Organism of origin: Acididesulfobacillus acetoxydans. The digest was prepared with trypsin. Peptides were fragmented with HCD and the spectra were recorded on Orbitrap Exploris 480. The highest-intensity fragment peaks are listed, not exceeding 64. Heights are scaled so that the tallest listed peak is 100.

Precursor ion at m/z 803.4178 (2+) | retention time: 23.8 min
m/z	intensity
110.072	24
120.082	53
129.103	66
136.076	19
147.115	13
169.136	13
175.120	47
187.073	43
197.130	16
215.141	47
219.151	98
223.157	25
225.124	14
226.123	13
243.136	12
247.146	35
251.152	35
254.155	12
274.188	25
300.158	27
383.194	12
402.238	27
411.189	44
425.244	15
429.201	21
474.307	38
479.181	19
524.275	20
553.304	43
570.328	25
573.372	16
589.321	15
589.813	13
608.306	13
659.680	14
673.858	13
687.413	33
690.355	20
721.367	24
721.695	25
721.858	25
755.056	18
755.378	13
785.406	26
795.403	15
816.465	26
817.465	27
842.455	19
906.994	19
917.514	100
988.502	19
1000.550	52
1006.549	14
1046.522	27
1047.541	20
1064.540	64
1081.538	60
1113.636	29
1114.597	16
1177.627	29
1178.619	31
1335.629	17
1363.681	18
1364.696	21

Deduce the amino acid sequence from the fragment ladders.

The precursor m/z of 803.4178 at charge 2+ translates to a neutral mass of 1604.821 Da.

y ladder (C-terminus first), start = water + proton (19.018):
y1 175.120: +156.102 = R
y2 274.188: +99.068 = V
y4 474.307: +200.119 = perhaps L/I + S, or T + V (order unknown)
y5 573.372: +99.065 = V
y6 687.413: +114.041 = N
y7 816.465: +129.052 = E
y8 917.514: +101.049 = T
y9 1064.540: +147.026 = M(+15.99)
y10 1177.627: +113.087 = L/I
y12 1363.681: +186.054 = perhaps A + D, or E + G (order unknown)
From the final y ion to the whole peptide (MH+): 242.15 = perhaps K + N (order unknown)

From a start of one proton (1.007), the b ions read from the N-terminal end:
b2 243.136: +242.129 = perhaps E + L/I, or K + N (order unknown)
b3 300.158: +57.022 = G
b4 429.201: +129.043 = E

Sequence with mass gaps: [242.129 Da]GELM[+15.9949]TENV[200.119 Da]VR. L is written for L/I.

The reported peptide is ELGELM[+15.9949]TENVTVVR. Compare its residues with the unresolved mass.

242.129: EL, 242.127 by calculation
200.119: TV, 200.116 by calculation
Whole peptide: calculated 1604.808 Da, measured 1604.821.

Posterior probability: 99%
Assignments: 175.120 [y1] | 215.141 [a2] | 225.124 [b2-H2O] | 243.136 [b2] | 274.188 [y2] | 300.158 [b3] | 411.189 [b4-H2O] | 429.201 [b4] | 474.307 [y4] | 524.275 [b5-H2O] | 573.372 [y5] | 589.321 [y10++] | 687.413 [y6] | 816.465 [y7] | 817.465 [y7 13C] | 917.514 [y8] | 1000.550 [y9-CH4SO] | 1046.522 [y9-H2O] | 1064.540 [y9] | 1113.636 [y10-CH4SO] | 1177.627 [y10] | 1363.681 [y12] | 1364.696 [y12 13C]